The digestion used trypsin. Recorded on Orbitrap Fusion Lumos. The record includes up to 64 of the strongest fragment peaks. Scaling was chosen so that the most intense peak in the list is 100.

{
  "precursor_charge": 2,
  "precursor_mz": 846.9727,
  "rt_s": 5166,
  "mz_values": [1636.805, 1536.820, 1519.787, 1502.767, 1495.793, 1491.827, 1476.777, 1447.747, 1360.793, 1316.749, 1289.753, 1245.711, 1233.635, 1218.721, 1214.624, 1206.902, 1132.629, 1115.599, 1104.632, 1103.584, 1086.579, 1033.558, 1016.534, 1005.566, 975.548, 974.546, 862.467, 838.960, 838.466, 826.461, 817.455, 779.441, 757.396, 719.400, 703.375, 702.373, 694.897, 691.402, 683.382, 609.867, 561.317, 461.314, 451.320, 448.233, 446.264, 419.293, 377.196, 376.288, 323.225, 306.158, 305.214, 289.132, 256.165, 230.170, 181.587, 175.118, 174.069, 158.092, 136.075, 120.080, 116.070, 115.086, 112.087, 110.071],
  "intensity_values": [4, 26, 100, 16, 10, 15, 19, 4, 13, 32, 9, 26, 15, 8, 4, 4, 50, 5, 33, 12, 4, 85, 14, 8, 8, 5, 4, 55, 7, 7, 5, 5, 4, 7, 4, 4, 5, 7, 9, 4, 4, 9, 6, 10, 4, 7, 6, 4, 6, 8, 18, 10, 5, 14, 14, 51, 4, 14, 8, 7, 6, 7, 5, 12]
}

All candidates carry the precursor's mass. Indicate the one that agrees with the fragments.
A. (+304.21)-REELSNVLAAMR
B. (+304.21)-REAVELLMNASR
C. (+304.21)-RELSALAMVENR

A

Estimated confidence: very strong, 99%
Peak labels:
mz,ion
1033.558,b6
175.118,y1
1132.629,b7
1104.632,a7
1316.749,b9
1245.711,b8
305.214,tag ion
1016.534,b6-NH3
158.092,y1-NH3
1103.584,y10
289.132,y2-NH3
448.233,y4
461.314,b1
1005.566,a6
306.158,y2
719.400,b3
691.402,a3
838.466,precursor-NH3^2
377.196,y3
112.087,imm. R-NH3
256.165,internal LAA
1115.599,b7-NH3
974.546,y9
702.373,b3-NH3
757.396,y7-NH3
561.317,y5
1214.624,y11-H2O